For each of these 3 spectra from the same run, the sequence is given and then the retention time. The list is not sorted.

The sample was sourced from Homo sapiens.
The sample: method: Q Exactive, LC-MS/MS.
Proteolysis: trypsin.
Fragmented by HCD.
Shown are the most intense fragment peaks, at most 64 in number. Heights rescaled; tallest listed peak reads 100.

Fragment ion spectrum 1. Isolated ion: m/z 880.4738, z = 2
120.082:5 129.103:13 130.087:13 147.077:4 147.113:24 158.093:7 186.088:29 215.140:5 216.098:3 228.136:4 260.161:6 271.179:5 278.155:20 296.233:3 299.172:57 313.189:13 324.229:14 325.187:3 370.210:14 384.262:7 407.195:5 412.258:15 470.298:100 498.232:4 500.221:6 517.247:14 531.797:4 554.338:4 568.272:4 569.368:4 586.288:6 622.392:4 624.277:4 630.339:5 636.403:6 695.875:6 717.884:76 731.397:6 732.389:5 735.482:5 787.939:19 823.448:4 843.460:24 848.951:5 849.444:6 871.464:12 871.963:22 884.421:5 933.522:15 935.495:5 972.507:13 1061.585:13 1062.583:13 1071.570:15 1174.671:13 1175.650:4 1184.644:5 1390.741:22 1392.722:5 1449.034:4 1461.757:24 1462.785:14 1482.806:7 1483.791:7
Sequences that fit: {"NALASEIQGLRTVEMK": "99%"}
Interpreted peaks:
120.082 5 ?
129.103 13 y1-H2O
130.087 13 y1-NH3
147.077 4 ?
147.113 24 y1
158.093 7 a2
186.088 29 b2
215.140 5 ?
216.098 3 ?
228.136 4 ?
260.161 6 ?
271.179 5 a3
278.155 20 y2
296.233 3 ?
299.172 57 b3
313.189 13 ?
324.229 14 ?
325.187 3 ?
370.210 14 b4
384.262 7 ?
407.195 5 y3
412.258 15 internal IQGL
470.298 100 ?
498.232 4 ?
500.221 6 ?
517.247 14 ?
531.797 4 ?
554.338 4 ?
568.272 4 b6-H2O
569.368 4 ?
586.288 6 b6
622.392 4 ?
624.277 4 ?
630.339 5 ?
636.403 6 ?
695.875 6 y12++
717.884 76 ?
731.397 6 y13++
732.389 5 ?
735.482 5 ?
787.939 19 y14++
823.448 4 y15++
843.460 24 ?
848.951 5 ?
849.444 6 ?
871.464 12 precursor-H2O++
871.963 22 precursor-NH3++
884.421 5 ?
933.522 15 y8
935.495 5 ?
972.507 13 ?
1061.585 13 y9
1062.583 13 y9 M+1
1071.570 15 ?
1174.671 13 y10
1175.650 4 ?
1184.644 5 ?
1390.741 22 y12
1392.722 5 ?
1449.034 4 ?
1461.757 24 y13
1462.785 14 ?
1482.806 7 b14
1483.791 7 ?
Recorded at 153.4 min

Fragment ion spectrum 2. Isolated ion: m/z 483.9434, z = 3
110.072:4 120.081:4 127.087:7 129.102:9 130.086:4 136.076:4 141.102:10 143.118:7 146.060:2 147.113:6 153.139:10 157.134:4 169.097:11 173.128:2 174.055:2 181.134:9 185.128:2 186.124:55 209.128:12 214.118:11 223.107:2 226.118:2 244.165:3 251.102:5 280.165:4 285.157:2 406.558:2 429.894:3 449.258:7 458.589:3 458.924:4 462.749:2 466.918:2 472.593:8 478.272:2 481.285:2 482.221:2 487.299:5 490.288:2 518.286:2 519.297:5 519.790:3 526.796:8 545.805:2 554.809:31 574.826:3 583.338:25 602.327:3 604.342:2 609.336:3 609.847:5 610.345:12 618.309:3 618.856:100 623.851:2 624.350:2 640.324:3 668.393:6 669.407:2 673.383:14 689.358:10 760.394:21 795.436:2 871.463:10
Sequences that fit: {"NVALTRSYIREK": "99%"}
Interpreted peaks:
110.072 4 ?
120.081 4 ?
127.087 7 ?
129.102 9 y1-H2O
130.086 4 y1-NH3
136.076 4 immonium Y
141.102 10 ?
143.118 7 ?
146.060 2 ?
147.113 6 y1
153.139 10 ?
157.134 4 internal AL-CO
169.097 11 ?
173.128 2 ?
174.055 2 ?
181.134 9 ?
185.128 2 internal AL
186.124 55 a2
209.128 12 ?
214.118 11 b2
223.107 2 internal SY-CO
226.118 2 ?
244.165 3 ?
251.102 5 internal SY
280.165 4 ?
285.157 2 b3
406.558 2 ?
429.894 3 ?
449.258 7 ?
458.589 3 ?
458.924 4 ?
462.749 2 ?
466.918 2 ?
472.593 8 ?
478.272 2 precursor-NH3+++
481.285 2 ?
482.221 2 ?
487.299 5 ?
490.288 2 ?
518.286 2 y8-NH3++
519.297 5 ?
519.790 3 ?
526.796 8 y8++
545.805 2 ?
554.809 31 ?
574.826 3 y9-NH3++
583.338 25 y9++
602.327 3 ?
604.342 2 ?
609.336 3 ?
609.847 5 y10-H2O++
610.345 12 y10-NH3++
618.309 3 ?
618.856 100 y10++
623.851 2 ?
624.350 2 ?
640.324 3 ?
668.393 6 y11++
669.407 2 ?
673.383 14 ?
689.358 10 ?
760.394 21 ?
795.436 2 y6
871.463 10 ?
Recorded at 67.9 min

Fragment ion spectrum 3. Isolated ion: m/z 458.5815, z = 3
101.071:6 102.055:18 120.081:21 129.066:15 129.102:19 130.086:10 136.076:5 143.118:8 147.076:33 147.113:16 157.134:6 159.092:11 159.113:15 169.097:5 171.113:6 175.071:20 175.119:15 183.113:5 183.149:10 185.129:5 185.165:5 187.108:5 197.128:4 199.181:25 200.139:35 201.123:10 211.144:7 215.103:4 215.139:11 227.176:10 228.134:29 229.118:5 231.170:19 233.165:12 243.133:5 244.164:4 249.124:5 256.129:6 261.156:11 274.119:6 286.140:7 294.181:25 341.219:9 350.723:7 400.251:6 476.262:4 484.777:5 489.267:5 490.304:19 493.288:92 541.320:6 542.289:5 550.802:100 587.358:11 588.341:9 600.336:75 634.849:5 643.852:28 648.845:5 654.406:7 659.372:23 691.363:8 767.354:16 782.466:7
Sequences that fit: {"SSVDWQIRQVR": "99%"}
Interpreted peaks:
101.071 6 immonium Q
102.055 18 ?
120.081 21 ?
129.066 15 ?
129.102 19 ?
130.086 10 ?
136.076 5 ?
143.118 8 ?
147.076 33 a2
147.113 16 ?
157.134 6 ?
159.092 11 immonium W
159.113 15 internal SV-CO
169.097 5 internal SV-H2O
171.113 6 ?
175.071 20 b2
175.119 15 y1
183.113 5 ?
183.149 10 ?
185.129 5 ?
185.165 5 ?
187.108 5 internal SV
197.128 4 ?
199.181 25 ?
200.139 35 internal QV-CO
201.123 10 ?
211.144 7 ?
215.103 4 internal VD
215.139 11 ?
227.176 10 ?
228.134 29 internal QV
229.118 5 ?
231.170 19 ?
233.165 12 ?
243.133 5 ?
244.164 4 ?
249.124 5 ?
256.129 6 b3-H2O
261.156 11 ?
274.119 6 ?
286.140 7 ?
294.181 25 ?
341.219 9 ?
350.723 7 ?
400.251 6 y6++
476.262 4 ?
484.777 5 y7-NH3++
489.267 5 ?
490.304 19 ?
493.288 92 y7++
541.320 6 y4-NH3
542.289 5 y8-NH3++
550.802 100 y8++
587.358 11 ?
588.341 9 ?
600.336 75 y9++
634.849 5 y10-H2O++
643.852 28 y10++
648.845 5 ?
654.406 7 y5-NH3
659.372 23 ?
691.363 8 ?
767.354 16 ?
782.466 7 y6-NH3
Recorded at 92.9 min